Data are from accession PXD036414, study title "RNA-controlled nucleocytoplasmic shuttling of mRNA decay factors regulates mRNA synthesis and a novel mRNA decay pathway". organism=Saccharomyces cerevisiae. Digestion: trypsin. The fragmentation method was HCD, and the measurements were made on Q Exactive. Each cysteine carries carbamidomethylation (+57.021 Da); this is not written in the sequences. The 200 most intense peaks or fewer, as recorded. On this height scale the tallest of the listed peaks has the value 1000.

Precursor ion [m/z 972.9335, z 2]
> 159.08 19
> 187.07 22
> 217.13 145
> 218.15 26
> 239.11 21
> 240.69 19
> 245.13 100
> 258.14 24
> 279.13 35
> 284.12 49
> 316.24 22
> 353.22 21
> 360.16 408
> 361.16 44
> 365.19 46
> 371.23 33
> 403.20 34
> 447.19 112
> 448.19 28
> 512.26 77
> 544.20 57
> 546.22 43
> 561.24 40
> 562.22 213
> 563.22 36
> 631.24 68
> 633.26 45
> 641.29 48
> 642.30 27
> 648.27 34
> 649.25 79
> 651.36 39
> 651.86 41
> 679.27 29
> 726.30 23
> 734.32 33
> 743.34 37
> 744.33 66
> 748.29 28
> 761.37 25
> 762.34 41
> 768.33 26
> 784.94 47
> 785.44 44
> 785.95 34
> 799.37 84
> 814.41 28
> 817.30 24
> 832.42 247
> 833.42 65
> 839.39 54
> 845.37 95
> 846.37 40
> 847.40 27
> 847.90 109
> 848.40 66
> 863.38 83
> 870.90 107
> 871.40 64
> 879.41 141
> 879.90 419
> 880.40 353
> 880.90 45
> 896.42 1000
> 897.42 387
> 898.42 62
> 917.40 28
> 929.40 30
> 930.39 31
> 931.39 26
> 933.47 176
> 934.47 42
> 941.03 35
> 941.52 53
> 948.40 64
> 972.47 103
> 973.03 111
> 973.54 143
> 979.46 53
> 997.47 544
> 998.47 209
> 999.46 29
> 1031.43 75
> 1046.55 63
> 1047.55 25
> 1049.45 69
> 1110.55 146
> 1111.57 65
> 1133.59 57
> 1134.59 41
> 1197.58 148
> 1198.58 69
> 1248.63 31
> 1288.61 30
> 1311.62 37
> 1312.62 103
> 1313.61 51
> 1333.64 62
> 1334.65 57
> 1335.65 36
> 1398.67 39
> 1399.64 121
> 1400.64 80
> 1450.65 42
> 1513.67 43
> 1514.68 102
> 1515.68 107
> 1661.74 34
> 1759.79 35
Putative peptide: GEPFDSN(+0.98)SITPGTEFM(+15.99)AK
Posterior probability: 99%
PTMs: deamidation on N7 and oxidation on M16 | Precursor error: +3.4 ppm | Explained intensity: 74% | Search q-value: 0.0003 | Organism: Saccharomyces cerevisiae | Neutral mass: 1943.852 Da | Residues whose order the peaks leave open: G1-E2, G12-T13, A17-K18
Annotated peaks:
* 218.15 = y2+
* 365.19 = y3+
* 512.26 = y4+
* 641.29 = y5+
* 799.37 = y7+
* 896.42 = y8+
* 997.47 = y9+
* 1110.55 = y10+
* 1197.58 = y11+
* 1312.62 = y12+
* 1399.64 = y13+
* 1514.68 = y14+
* 1661.74 = y15+
* 879.90 = y16++
* 187.07 = b2+
* 284.12 = b3+
* 546.22 = b5+
* 633.26 = b6+
* 748.29 = b7+
* 948.40 = b9+
* 1049.45 = b10+
* 832.42 = y8-CH4SO+
* 933.47 = y9-CH4SO+
* 979.46 = y9-H2O+
* 1133.59 = y11-CH4SO+
* 1335.65 = y13-CH4SO+
* 847.90 = y16-CH4SO++
* 870.90 = y16-H2O++
* 817.30 = b8-H2O+
* 930.39 = b9-H2O+
* 1031.43 = b10-H2O+
* 159.08 = a2+
* 217.13 = internal PF-CO
* 245.13 = internal PF
* 360.16 = internal PFD
* 447.19 = internal PFDS
* 562.22 = internal PFDSN(+0.98)
* 649.25 = internal PFDSN(+0.98)S
* 679.27 = internal PGTEFM(+15.99)
* 361.16 = internal PFD iso1
* 448.19 = internal PFDS iso1
* 563.22 = internal PFDSN(+0.98) iso1
* 642.30 = y5+ iso1
* 833.42 = y8-CH4SO+ iso1
* 848.40 = y16-CH4SO++ iso1
* 871.40 = y16-H2O++ iso1
* 880.40 = y16++ iso1
* 897.42 = y8+ iso1
* 898.42 = y8+ iso2
* 931.39 = b9-H2O+ iso1
* 934.47 = y9-CH4SO+ iso1
* 998.47 = y9+ iso1
* 1134.59 = y11-CH4SO+ iso1
* 1198.58 = y11+ iso1
* 1400.64 = y13+ iso1
* 1515.68 = y14+ iso1